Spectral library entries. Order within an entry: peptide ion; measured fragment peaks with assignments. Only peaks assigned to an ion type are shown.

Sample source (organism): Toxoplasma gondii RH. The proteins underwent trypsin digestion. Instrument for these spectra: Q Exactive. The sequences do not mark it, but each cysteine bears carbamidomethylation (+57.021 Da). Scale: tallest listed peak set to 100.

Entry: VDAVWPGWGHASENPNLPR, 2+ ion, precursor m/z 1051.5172
1531.745  100 = y(14)
286.139  65 = b(3)
766.374  44 = y(14)^2
1191.590  31 = y(11)
159.092  24 = imm(W)
997.512  24 = y(9)
385.209  21 = b(4)
357.215  21 = a(4)
710.396  19 = y(6)
596.352  18 = y(5)
926.470  18 = y(8)
272.172  17 = y(2)
215.103  15 = b(2)
1134.571  15 = y(10)
1434.688  14 = y(13)
472.220  13 = internal DAVW
571.287  12 = b(5)
859.414  11 = y(15)^2
1717.812  10 = y(15)
535.242  10 = internal PGWGH
757.367  8 = y(14)-H2O^2
850.911  7 = y(15)-NH3^2
341.161  7 = internal WPG
1514.724  7 = y(14)-NH3
398.181  6 = internal PGWG
1377.667  6 = y(12)
606.280  6 = internal PGWGHA
839.432  5 = y(7)
543.294  4 = a(5)
255.146  4 = y(2)-NH3
850.409  3 = y(15)-H2O^2
717.848  3 = y(13)^2
385.258  2 = y(3)
175.119  2 = y(1)
187.072  2 = internal DA
1513.733  2 = y(14)-H2O
482.270  2 = y(4)-NH3
689.332  2 = y(12)^2
159.077  2 = internal AS
567.785  2 = y(10)^2
Estimated probability: 99%